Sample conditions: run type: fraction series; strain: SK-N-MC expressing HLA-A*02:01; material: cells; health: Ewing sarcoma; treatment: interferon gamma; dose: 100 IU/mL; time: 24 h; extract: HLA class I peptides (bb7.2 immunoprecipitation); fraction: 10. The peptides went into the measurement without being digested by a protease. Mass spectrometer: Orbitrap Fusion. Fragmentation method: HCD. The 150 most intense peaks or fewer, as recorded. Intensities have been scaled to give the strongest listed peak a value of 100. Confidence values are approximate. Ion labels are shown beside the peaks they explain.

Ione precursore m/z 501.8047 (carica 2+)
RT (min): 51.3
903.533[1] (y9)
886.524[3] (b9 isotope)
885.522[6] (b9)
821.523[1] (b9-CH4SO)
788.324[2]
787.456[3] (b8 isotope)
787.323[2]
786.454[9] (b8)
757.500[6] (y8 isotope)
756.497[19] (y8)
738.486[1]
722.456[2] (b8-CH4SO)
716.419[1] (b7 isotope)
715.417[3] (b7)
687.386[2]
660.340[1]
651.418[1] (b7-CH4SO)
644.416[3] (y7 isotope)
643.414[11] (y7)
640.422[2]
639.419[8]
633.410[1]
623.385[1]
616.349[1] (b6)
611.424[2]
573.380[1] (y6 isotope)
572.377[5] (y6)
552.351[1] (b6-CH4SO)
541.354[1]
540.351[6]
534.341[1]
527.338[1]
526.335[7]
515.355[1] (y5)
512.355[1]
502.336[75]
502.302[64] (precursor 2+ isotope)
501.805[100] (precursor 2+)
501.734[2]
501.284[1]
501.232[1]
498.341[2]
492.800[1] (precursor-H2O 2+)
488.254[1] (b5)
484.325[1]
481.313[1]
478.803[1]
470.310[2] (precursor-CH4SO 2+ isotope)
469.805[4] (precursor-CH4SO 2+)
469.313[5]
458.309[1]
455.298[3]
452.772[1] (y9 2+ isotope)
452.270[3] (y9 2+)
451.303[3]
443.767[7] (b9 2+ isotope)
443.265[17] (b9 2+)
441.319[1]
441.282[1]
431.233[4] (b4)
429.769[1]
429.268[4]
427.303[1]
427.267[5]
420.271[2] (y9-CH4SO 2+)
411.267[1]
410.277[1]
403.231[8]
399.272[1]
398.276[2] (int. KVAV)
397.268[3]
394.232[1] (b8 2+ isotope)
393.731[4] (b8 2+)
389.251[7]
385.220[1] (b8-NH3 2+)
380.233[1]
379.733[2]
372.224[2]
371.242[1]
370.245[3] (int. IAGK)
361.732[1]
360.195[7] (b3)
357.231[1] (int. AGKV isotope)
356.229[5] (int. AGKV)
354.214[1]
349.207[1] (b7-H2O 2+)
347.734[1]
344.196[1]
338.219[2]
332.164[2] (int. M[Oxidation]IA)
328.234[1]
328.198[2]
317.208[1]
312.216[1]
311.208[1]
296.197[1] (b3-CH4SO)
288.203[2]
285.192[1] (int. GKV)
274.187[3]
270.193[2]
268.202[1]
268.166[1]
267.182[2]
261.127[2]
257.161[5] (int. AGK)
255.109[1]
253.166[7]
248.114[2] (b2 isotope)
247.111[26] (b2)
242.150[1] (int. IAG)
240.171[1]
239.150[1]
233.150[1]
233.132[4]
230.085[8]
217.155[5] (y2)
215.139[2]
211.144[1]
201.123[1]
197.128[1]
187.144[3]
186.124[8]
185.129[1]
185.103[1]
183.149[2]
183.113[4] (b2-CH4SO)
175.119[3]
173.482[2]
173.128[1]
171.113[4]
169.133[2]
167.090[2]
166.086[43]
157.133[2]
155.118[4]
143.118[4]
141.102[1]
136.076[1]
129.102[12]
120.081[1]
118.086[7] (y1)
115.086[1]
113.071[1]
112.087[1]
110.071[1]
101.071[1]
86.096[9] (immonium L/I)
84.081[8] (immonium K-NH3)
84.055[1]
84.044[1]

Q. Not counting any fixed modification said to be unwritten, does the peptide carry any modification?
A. Yes. Modification entry: oxidation on M2.

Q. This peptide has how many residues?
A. It has 10 residues.

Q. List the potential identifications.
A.
- VM[Oxidation]IAGKVAVV, 99%

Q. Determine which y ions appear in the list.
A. y1, y2, y5, y6, y7, y8 and y9.